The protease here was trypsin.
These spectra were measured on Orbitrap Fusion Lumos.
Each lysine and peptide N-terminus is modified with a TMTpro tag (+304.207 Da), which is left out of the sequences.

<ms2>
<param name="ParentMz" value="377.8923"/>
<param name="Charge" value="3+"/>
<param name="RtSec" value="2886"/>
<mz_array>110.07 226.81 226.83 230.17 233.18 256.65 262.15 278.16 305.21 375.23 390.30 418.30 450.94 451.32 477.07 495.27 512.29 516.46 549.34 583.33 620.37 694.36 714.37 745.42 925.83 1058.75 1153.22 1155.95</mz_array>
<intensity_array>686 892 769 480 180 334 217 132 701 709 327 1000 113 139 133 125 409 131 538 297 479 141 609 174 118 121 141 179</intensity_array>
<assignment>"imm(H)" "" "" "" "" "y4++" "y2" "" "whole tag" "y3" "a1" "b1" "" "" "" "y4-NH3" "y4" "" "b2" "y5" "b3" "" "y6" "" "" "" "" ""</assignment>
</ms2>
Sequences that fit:
1) IMAHLSR (confidence 0.99)
Formula: C43[13C]7H87N13[15N]2O12S | Monoisotopic mass: 1130.6555 Da | Neutral mass: 1130.655 Da | Order taken from the database: S6-R7